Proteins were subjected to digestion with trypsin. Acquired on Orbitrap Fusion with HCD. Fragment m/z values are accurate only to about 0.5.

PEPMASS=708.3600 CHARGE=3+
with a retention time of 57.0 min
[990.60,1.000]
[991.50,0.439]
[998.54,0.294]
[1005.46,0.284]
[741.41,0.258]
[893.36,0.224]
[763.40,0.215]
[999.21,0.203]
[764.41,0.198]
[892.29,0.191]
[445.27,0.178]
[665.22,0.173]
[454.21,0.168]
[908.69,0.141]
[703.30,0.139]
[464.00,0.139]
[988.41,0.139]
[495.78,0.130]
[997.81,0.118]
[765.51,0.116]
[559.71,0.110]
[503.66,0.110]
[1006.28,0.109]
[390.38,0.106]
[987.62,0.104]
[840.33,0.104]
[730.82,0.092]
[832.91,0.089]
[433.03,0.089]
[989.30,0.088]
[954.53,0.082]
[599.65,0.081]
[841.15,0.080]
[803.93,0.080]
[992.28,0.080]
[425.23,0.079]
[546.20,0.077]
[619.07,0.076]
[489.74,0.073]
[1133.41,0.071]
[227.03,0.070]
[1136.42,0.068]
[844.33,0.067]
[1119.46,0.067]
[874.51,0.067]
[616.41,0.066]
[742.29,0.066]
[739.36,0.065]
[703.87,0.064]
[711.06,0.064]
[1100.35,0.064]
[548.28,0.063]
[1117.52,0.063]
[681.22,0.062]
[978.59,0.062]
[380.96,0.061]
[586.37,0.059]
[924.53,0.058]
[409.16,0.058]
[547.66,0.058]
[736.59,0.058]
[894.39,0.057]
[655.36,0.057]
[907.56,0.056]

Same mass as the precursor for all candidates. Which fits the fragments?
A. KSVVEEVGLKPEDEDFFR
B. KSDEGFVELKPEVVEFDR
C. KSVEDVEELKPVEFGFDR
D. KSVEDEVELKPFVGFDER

Result: B, KSDEGFVELKPEVVEFDR. Matched b and y ion counts: 2 for A, 19 for B, 7 for C and 5 for D.

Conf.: confident, 99%
Fragment ions: 665.22 y5, 893.36 y7, 990.60 y8, 495.78 y8^2, 559.71 y9^2, 730.82 y12^2, 803.93 y13^2, 832.91 y14^2, 954.53 y16^2, 997.81 y17^2, 763.40 b7, 892.29 b8, 1005.46 b9, 503.66 b9^2, 1133.41 b10, 548.28 y4-18, 874.51 b8-18, 908.69 b16-18^2, 454.21 b12^3 or y11^3, 894.39 y7 13C, 991.50 y8 13C, 1006.28 b9 13C